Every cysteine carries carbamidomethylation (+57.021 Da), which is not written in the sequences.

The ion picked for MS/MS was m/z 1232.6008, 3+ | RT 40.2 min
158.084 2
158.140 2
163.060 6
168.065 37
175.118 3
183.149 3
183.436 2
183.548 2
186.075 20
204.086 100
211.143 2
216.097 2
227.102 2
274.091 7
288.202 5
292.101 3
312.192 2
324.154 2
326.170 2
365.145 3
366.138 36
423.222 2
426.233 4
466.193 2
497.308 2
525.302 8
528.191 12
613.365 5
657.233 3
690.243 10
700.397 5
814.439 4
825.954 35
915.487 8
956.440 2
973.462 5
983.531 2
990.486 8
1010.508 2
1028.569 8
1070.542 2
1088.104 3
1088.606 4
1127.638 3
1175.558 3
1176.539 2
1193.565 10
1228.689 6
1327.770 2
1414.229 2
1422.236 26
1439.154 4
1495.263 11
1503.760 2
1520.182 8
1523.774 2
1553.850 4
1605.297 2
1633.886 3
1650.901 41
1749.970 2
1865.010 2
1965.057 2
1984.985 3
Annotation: [(175.118, "y1"), (288.202, "y2"), (613.365, "y5"), (700.397, "y6"), (814.439, "y7"), (915.487, "y8"), (1028.569, "y9"), (1127.638, "y10"), (1228.689, "y11"), (1553.850, "y14"), (1650.901, "y15"), (825.954, "y15^2+"), (1749.970, "y16"), (1965.057, "y18"), (1088.104, "y20^2+"), (365.145, "b3"), (466.193, "b4"), (990.486, "b9"), (1633.886, "y15-NH3"), (973.462, "b9-NH3"), (168.065, "ox HexNAc-2H2O"), (186.075, "ox HexNAc-H2O"), (204.086, "ox HexNAc"), (366.138, "ox HexHexNAc"), (528.191, "ox Hex2HexNAc"), (1422.236, "Y1^2+"), (1523.774, "Y2^2+"), (183.149, "int(PI-CO)"), (211.143, "int(PI)"), (216.097, "int(TN)"), (227.102, "int(PE)"), (312.192, "int(TPI)"), (324.154, "int(PPE)"), (326.170, "int(PEV)"), (423.222, "int(VPPE)"), (426.233, "int(PITN)"), (525.302, "int(PITNV)"), (1088.606, "y20^2+ isotope")]
Candidates:
1. SNYTPITNVPPEVTVLTNSPVELR carrying about 1054 Da of N-glycan of unsettled composition, taking the precursor as the M+1 isotope peak (90%)

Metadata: Proteins were subjected to digestion with trypsin. These are HCD spectra.